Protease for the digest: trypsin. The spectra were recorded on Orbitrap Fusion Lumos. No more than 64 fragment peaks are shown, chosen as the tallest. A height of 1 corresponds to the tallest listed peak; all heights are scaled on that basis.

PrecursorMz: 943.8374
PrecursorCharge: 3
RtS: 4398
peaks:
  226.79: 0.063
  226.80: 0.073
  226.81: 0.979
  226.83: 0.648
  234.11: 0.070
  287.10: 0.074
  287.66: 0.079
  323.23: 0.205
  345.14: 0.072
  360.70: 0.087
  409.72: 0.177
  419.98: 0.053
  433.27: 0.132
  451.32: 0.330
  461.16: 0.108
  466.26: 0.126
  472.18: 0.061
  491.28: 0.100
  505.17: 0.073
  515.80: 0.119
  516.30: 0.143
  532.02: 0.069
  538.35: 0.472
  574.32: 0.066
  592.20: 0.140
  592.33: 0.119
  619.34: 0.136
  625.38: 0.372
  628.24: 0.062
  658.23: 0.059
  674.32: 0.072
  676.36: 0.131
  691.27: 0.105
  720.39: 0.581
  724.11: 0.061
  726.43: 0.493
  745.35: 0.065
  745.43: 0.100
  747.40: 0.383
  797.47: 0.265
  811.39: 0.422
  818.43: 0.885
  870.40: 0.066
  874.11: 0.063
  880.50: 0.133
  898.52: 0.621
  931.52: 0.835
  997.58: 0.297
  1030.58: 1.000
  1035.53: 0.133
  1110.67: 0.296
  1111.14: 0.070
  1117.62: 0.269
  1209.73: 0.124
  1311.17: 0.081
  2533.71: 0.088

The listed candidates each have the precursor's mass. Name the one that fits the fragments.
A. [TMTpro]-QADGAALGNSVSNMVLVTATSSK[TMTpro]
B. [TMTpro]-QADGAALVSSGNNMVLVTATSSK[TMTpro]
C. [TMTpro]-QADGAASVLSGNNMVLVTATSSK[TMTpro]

Final answer: B, [TMTpro]-QADGAALVSSGNNMVLVTATSSK[TMTpro]. Series b and y, matched ions: 15 for A, 17 for B and 15 for C.

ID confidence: probable
Marked peaks: 1030.58 [b8], 818.43 [b6], 931.52 [b7], 898.52 [y6], 726.43 [y4], 538.35 [y2], 747.40 [b5], 625.38 [y3], 451.32 [y1], 997.58 [y7], 1110.67 [y8], 1117.62 [b9], 797.47 [y5], 619.34 [b3], 880.50 [y6-H2O], 433.27 [b1], 676.36 [b4], 1209.73 [y9]